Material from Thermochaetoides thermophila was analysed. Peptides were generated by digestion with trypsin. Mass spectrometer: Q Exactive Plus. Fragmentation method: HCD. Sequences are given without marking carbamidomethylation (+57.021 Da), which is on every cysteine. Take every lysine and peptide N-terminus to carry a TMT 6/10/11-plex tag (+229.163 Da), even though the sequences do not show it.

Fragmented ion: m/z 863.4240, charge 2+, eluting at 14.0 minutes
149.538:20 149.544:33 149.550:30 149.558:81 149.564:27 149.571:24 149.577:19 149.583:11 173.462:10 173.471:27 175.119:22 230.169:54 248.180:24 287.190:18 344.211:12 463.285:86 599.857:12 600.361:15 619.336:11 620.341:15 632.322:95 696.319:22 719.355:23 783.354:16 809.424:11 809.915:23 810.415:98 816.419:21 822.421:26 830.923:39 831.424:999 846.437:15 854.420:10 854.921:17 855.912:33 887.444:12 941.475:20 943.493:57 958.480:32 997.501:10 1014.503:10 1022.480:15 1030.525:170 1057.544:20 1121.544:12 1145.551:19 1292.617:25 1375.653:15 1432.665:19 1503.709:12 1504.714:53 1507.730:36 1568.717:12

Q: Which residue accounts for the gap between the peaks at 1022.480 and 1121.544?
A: For a gap of 99.064, the match is valine (V), with residue mass 99.068.

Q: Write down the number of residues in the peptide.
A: Residues: 14.

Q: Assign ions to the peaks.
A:
175.119  y1 +R
846.437  y8
943.493  y9 +P
1030.525  y10 +S
1145.551  y11 +D
1292.617  y12 +F
287.190  b1 +G
696.319  b4 +M[Oxidation]FD
783.354  b5 +S
1022.480  b8 +PAA
1121.544  b9 +V
1375.653  y13-CH4SO
632.322  b4-CH4SO
719.355  b5-CH4SO
887.444  b7-CH4SO
958.480  b8-CH4SO
1057.544  b9-CH4SO
831.424  prec-CH4SO++
854.420  prec-H2O++
230.169  whole tag
854.921  prec-H2O++ 13C

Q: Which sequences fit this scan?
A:
  GM[Oxidation]FDSPAAVQQSSR, 99%

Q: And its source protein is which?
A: Uncharacterized protein (CTHT_0006400, G0RYE4, Chaetomium thermophilum), residues 293 to 306.